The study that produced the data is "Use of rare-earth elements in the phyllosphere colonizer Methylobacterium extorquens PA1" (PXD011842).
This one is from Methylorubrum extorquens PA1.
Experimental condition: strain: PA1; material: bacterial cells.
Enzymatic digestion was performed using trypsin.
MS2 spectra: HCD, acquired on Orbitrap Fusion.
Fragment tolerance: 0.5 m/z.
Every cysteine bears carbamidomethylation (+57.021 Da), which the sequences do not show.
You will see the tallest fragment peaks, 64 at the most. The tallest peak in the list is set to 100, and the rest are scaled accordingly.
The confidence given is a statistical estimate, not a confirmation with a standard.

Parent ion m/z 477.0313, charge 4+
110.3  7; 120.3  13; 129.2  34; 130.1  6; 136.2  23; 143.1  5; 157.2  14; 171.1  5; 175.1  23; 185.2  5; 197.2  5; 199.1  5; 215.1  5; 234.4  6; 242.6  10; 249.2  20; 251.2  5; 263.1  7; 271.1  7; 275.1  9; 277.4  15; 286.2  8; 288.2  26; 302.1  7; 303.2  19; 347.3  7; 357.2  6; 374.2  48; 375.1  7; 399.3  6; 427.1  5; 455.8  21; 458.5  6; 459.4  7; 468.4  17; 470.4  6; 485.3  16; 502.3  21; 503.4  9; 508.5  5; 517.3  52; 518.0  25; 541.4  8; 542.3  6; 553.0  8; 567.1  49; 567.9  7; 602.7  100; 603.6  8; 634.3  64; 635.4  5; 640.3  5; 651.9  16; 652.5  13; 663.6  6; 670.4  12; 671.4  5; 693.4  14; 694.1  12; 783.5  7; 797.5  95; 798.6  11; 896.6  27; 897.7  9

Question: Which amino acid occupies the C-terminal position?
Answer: Arginine [R].

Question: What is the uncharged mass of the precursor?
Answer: Applying (m/z − 1.00728) × 4 yields 1904.096 Da.

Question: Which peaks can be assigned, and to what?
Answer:
ion	m/z
y1+	175.1
y2+	303.2
y3+	374.2
y4+	502.3
y12+++	455.8
b3+	357.2
b4+	470.4
b5+	541.4
b6+	670.4
b7+	783.5
b8+	896.6
b9++	517.3
b10++	567.1
b12++	651.9
y1-H2O+	157.2
y2-NH3+	286.2
y4-NH3+	485.3
b13-H2O++	693.4
b11++ or y16+++	602.7
y3+ isotope	375.1
y4+ isotope	503.4
b6+ isotope	671.4
b8+ isotope	897.7

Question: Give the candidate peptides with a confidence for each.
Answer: VRTLAELIHVAVTQAQR - 0.99

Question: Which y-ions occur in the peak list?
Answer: y1, y2, y3, y4 and y12.

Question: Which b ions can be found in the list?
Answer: b3, b4, b5, b6, b7, b8, b9, b10 and b12.

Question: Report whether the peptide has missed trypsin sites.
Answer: 1 missed: after R2.

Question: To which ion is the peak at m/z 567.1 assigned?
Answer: The peak at m/z 567.1 comes from b10++, that is, the first 10 residues (VRTLAELIHV), charge 2+.